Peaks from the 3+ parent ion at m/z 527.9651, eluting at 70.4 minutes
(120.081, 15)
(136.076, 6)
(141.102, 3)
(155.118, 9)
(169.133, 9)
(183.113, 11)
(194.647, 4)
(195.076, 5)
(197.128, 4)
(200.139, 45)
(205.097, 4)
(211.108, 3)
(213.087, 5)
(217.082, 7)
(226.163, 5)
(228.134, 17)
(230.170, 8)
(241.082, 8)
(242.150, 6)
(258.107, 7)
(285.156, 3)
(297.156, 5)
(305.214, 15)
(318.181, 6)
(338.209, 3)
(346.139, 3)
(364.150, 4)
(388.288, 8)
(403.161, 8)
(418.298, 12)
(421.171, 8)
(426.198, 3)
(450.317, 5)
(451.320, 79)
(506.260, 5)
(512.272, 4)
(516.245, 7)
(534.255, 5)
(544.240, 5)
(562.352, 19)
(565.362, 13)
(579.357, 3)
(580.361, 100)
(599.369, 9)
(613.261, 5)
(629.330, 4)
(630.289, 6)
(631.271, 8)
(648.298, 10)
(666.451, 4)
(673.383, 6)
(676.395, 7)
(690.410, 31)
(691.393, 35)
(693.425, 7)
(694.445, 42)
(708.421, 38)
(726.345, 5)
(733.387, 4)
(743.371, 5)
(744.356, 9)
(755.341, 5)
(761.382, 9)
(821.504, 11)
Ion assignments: y1+ at 451.320, y1++ at 226.163, y2+ at 580.361, y3+ at 708.421, y4+ at 821.504, b2+ at 228.134, b6+ at 648.298, b7+ at 761.382, y2-H2O+ at 562.352, y3-H2O+ at 690.410, y3-NH3+ at 691.393, b2-NH3+ at 211.108, b3-H2O+ at 297.156, b4-H2O+ at 426.198, b6-H2O+ at 630.289, b6-NH3+ at 631.271, b7-H2O+ at 743.371, b7-NH3+ at 744.356, a2+ at 200.139, a7+ at 733.387, FG internal at 205.097, SE internal at 217.082, IQ internal at 242.150, QE internal at 258.107, FGL internal at 318.181, SEF-H2O internal at 346.139, SEF internal at 364.150, SEFG internal at 421.171, immonium F at 120.081, intact tag at 305.214
Proposed sequence: NLSEFGLIQEK(+304.21) (0.99)
Elemental formula: C65[13C]7H117N15[15N]2O22; Calculated monoisotopic mass: 1580.8735 Da; Precursor error: +0.0 ppm; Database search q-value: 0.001; Protein match: Complex I assembly factor ACAD9, mitochondrial (Acad9, B1WC61); Residues: 339-349; Order not fixed by the main ion series: N1-L2, S3-G6

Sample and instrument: Organism: Rattus norvegicus. Protein digestion was performed with trypsin. The measurements were made on Q Exactive HF.